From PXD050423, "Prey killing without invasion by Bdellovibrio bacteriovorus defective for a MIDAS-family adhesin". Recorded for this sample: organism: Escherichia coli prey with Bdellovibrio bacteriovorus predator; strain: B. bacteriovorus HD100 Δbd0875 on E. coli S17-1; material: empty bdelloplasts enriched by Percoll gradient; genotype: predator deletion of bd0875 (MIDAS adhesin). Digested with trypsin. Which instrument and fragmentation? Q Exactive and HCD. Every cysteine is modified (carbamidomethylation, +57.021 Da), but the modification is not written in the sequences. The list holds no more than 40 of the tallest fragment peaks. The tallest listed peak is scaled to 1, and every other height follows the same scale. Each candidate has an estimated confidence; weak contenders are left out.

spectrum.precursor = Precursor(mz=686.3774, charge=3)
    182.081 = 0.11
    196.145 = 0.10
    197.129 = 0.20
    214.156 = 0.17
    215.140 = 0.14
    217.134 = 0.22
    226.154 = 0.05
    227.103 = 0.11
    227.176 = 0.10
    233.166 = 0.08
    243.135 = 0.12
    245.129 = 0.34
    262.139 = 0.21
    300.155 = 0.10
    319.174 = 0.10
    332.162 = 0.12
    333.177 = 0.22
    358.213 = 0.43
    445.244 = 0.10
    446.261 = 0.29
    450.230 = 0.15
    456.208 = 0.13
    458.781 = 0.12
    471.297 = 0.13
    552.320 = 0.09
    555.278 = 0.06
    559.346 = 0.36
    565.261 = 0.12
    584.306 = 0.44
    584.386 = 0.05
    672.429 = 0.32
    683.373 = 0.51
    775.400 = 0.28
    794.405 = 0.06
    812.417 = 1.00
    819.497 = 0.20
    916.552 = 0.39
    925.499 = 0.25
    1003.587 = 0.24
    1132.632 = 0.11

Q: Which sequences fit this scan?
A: KPETGAVELESPFILLADK - very high

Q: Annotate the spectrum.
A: 812.417 b8 | 683.373 b7 | 584.306 b6 | 358.213 int(PFI) | 916.552 y8 | 559.346 y5 | 245.129 int(PF) | 672.429 y6 | 446.261 y4 | 925.499 b9 | 1003.587 y9 | 333.177 y3 | 217.134 int(PF-CO) | 262.139 y2 | 819.497 y7 | 215.140 int(EL-CO) | 456.208 int(PETGA) | 471.297 int(PFIL) | 243.135 int(EL) | 332.162 int(SPF) | 458.781 y8(2+) | 227.103 int(PE) | 1132.632 y10 | 300.155 int(AVE) | 445.244 int(SPFI) | 227.176 int(IL) | 555.278 int(PETGAV) | 794.405 b8-H2O | 226.154 b2 | 584.386 int(PFILL)